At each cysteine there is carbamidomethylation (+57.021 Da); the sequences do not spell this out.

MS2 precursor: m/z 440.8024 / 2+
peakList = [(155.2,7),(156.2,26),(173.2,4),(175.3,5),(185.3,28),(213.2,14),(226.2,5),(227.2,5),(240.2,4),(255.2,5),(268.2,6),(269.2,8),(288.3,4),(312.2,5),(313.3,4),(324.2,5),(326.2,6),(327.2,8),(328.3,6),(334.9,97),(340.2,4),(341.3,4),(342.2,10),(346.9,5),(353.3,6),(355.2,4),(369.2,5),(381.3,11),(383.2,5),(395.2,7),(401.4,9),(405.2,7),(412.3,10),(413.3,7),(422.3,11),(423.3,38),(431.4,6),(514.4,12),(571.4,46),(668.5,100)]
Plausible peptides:
* VLPGLLLR	99%
PTMs: none | Elemental formula: C42H77N11O9 | Calculated monoisotopic mass: 879.5906 Da | Error: -0.4 ppm | Bond coverage: 6 of 7 | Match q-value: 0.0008 | Organism: Pogona vitticeps | Measured neutral mass: 879.590 Da | Residues whose order the peaks leave open: V1-L2
Annotated peaks: 175.3 -> y1 +R, 288.3 -> y2 +L, 401.4 -> y3 +L, 514.4 -> y4 +L, 571.4 -> y5 +G, 668.5 -> y6 +P, 334.9 -> y6 2+, 213.2 -> b2 +VL, 185.3 -> a2

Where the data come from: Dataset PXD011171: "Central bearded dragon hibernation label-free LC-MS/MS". Sample from Pogona vitticeps. The digesting enzyme was trypsin. Acquired on Orbitrap Fusion Lumos. Expect fragment mass errors of up to 0.5 m/z.